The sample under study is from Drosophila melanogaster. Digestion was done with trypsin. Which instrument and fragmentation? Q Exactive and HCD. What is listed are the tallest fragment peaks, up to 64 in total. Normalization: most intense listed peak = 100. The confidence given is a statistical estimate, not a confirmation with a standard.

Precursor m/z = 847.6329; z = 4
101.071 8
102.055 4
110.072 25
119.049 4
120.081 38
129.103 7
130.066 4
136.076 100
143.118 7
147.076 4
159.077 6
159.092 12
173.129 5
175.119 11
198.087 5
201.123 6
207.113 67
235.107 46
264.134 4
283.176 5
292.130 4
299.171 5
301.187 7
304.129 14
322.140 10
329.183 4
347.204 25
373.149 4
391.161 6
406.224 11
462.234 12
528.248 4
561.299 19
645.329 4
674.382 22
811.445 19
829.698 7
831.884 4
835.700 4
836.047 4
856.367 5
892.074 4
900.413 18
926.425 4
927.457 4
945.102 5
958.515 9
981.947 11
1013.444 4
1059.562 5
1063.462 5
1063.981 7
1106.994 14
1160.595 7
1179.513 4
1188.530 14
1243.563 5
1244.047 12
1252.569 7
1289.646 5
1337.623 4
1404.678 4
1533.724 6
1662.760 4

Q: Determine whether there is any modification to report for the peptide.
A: No modifications to list.

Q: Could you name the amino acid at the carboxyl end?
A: The residue is arginine (R).

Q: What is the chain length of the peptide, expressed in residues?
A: 29 residues in total.

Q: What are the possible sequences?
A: YASSFGTGIQYSYYHEEDETTFHLVDTAR
Estimated confidence: high, 99%

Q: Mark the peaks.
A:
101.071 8 Imm-Q
102.055 4 Imm-E
110.072 25 Imm-H
119.049 4 n/a
120.081 38 Imm-F
129.103 7 n/a
130.066 4 n/a
136.076 100 Imm-Y
143.118 7 n/a
147.076 4 n/a
159.077 6 internal AS
159.092 12 n/a
173.129 5 n/a
175.119 11 y_1
198.087 5 n/a
201.123 6 n/a
207.113 67 a_2
235.107 46 b_2
264.134 4 internal QY-CO
283.176 5 n/a
292.130 4 internal QY
299.171 5 internal GIQ
301.187 7 n/a
304.129 14 b_3-H2O
322.140 10 b_3
329.183 4 y_6-NH3^2+
347.204 25 y_3
373.149 4 n/a
391.161 6 b_4-H2O
406.224 11 y_7^2+
462.234 12 y_4
528.248 4 n/a
561.299 19 y_5
645.329 4 y_11^2+
674.382 22 y_6
811.445 19 y_7
829.698 7 n/a
831.884 4 y_14^2+
835.700 4 n/a
836.047 4 n/a
856.367 5 n/a
892.074 4 y_22^3+
900.413 18 y_15^2+
926.425 4 n/a
927.457 4 n/a
945.102 5 n/a
958.515 9 y_8
981.947 11 y_16^2+
1013.444 4 n/a
1059.562 5 y_9
1063.462 5 n/a
1063.981 7 n/a
1106.994 14 y_18^2+
1160.595 7 y_10
1179.513 4 y_19-H2O^2+
1188.530 14 y_19^2+
1243.563 5 y_20-H2O^2+
1244.047 12 y_20-NH3^2+
1252.569 7 y_20^2+
1289.646 5 y_11
1337.623 4 y_22^2+
1404.678 4 y_12
1533.724 6 y_13
1662.760 4 y_14

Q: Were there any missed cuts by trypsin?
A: The peptide contains none.

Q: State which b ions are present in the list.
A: b2 and b3.

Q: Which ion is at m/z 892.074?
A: You are looking at y_22^3+ at m/z 892.074, which corresponds to the last 22 residues (GIQYSYYHEEDETTFHLVDTAR), charge 3+.

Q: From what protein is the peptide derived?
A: Eukaryotic translation initiation factor 3 subunit D-1 (eIF3d1, Q9VCK0), residues 69 to 97.